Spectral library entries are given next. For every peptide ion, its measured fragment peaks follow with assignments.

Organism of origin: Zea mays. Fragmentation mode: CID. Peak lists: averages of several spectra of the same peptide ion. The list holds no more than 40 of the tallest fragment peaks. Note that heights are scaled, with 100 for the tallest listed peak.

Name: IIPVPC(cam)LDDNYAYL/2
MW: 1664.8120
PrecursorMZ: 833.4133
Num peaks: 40
295.161 100 y2
324.223 22 b3
395.295 16 a4
423.289 48 b4
486.195 19 internal PC(cam)LD
523.726 18
537.722 53
573.243 19
579.198 22
601.219 31 internal PC(cam)LDD
636.808 17
650.810 14
651.308 14
680.374 12 b6
682.317 16 internal PVPC(cam)LD
686.829 12
715.263 33 internal PC(cam)LDDN
758.392 10
793.444 19 b7
798.338 9
850.327 23
873.437 10
878.324 22
911.378 50
932.335 35
949.358 51
1023.503 10 b9
1046.449 16
1062.438 12
1074.439 34
1076.443 17
1112.427 22
1128.447 10 y9-H2O
1137.546 38 b10
1145.479 69
1175.612 10
1226.491 10 y10-NH3
1243.516 32 y10
1300.605 29 b11
1371.641 38 b12
Certainty: high

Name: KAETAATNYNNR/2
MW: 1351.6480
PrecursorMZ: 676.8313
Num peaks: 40
311.158 37 b3-H2O
329.174 13 b3
341.171 17
370.175 15
372.209 13
386.239 23
400.217 23
403.199 20 y3
439.232 15
483.246 14 b5-H2O
566.268 19 y4
571.740 15
576.158 11
600.754 17
629.258 20
655.811 18
666.325 15
667.814 32 precursor-H2O^2
668.317 80 precursor-NH3^2
673.346 30 b7
680.308 19 y5
681.302 23
737.330 16
771.368 15
781.346 100 y6
781.400 19
809.398 28
852.392 94 y7
907.406 28
909.400 15
923.418 64 y8
925.443 13
940.423 13
989.422 11
1006.446 13 y9-H2O
1024.455 78 y9
1153.517 32 y10
1154.504 14 y10 M+1
1156.505 13
1224.556 47 y11
Certainty: high

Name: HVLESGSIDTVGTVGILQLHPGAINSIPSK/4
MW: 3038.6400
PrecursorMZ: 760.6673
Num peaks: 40
265.149 16
331.191 46 y3
479.255 14 b4
511.243 21 b10-H2O^2
520.247 25 b10^2
522.698 15
536.694 55
546.779 14
560.778 25 b11-H2O^2
572.213 58
598.292 13 b12^2
623.306 17 b6
628.755 18
681.372 13 y13^2
692.327 35 b7-H2O
710.336 68 b7
737.909 17 y14^2
738.412 18 y14^2 M+1
756.402 14 precursor-NH3^4
805.407 19 b8-H2O
822.963 82 y16^2
823.420 37 b8
872.498 28 y17^2
923.021 15 y18^2
923.523 25 y18^2 M+1
925.316 46
936.156 14 b28^3
938.445 46 b9
942.527 21 y19-H2O^2
951.531 100 y19^2
962.463 17
983.540 35 y10
1001.064 15 y20^2
1021.481 40 b10-H2O
1033.499 20
1039.492 41 b10
1072.385 16
1143.419 62
1161.560 14
1256.505 27
Certainty: high

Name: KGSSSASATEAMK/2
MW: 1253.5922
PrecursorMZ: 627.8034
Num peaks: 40
231.094 7 internal TE
278.149 17 y2
349.185 17 y3
435.695 7
444.699 18 b10-H2O^2
453.708 14 b10^2
478.226 16 y4
489.223 15 b11^2
500.240 9 b6-H2O
518.249 35 b6
579.273 31 y5
605.278 29 b7
610.291 11
618.789 78 precursor-H2O^2
619.288 100 precursor-NH3^2
648.325 14 a8
650.309 19 y6
658.317 8
676.317 36 b8
737.341 45 y7
749.375 7 a9
759.352 26 b9-H2O
761.309 7
777.364 36 b9
808.382 22 y8
877.404 7 y9-H2O
888.401 13 b10-H2O
890.391 10
895.405 35 y9
906.407 81 b10
911.559 7
949.448 8 a11
959.436 11 b11-H2O
977.444 67 b11
982.444 33 y10
983.434 15 y10 M+1
1069.471 34 y11
1072.448 9
1108.481 43 b12
1126.492 82 y12
Certainty: high

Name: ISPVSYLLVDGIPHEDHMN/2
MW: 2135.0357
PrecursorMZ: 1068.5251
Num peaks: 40
298.174 28 b3
397.244 35 b4
419.221 10
487.248 21
543.287 13
560.300 10 internal PVSYL
594.364 10
601.335 11
629.326 12 b6-H2O
647.330 27 b6
742.398 11 b7-H2O
760.416 65 b7
762.413 20
772.453 20
788.472 11
827.371 12
836.901 12
855.474 13 b8-H2O
873.499 36 b8
879.328 100 y7
881.318 13
911.466 12
911.943 12
937.465 10
945.588 12
954.555 10 b9-H2O
955.540 11
968.452 37 y17^2
969.454 55
973.568 48
992.416 15 y8
1049.427 16 y9
1060.009 12 precursor-NH3^2
1060.497 11 precursor-NH3^2 M+1
1061.009 33
1071.045 14
1087.584 19 b10
1131.478 10
1164.460 21 y10
1489.690 10 y13
Certainty: high